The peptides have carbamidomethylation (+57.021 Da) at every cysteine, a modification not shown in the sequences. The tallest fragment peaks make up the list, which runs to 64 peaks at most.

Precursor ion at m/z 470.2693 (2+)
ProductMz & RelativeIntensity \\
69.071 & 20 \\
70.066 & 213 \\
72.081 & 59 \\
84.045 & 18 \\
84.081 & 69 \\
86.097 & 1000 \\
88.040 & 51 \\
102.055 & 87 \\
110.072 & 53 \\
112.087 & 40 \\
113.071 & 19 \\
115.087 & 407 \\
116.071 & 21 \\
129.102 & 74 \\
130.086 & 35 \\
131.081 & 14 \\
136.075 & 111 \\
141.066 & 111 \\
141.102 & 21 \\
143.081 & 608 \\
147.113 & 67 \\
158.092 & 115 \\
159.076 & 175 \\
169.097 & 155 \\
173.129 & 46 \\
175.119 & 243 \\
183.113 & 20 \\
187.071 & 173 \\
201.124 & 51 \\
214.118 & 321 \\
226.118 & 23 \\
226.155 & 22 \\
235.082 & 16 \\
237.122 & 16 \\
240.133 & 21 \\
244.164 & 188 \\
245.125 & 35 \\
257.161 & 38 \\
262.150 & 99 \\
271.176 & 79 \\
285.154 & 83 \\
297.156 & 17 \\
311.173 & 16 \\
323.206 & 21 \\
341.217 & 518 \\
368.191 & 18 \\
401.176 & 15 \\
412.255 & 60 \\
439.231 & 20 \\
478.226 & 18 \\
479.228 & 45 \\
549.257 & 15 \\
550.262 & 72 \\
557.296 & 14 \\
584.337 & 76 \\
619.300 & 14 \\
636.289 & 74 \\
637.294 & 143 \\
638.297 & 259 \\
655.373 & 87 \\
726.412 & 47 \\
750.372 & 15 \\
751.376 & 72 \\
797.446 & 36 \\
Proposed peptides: {"AAAAAATAPPK": "fairly confident, 90%"}
Modifications: none
Molecular formula: C41H70N12O13
Theoretical neutral mass: 938.5185 Da
Precursor error: +5.9 ppm
Intensity explained: 47%
Peaks accounted for: b2 at 143.081, y3 at 341.217, a2 at 115.087, b3 at 214.118, imm. P at 70.066, y2 at 244.164, internal AP at 169.097, y7 at 655.373, b4 at 285.154, y6 at 584.337, y1-H2O at 129.102, imm. K-NH3 at 84.081, y1 at 147.113, y4 at 412.255, y8 at 726.412, a4 at 257.161, y9 at 797.446, y1-NH3 at 130.086, y2-H2O at 226.155, internal AP-CO at 141.102, y3-H2O at 323.206

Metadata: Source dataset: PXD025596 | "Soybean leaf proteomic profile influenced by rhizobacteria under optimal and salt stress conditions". The sample comes from Glycine max. Sample conditions: material: leaf; setting: growth chamber, vermiculite; time: 28 days after planting. Protein digestion was performed with trypsin. Instrument = Q Exactive HF.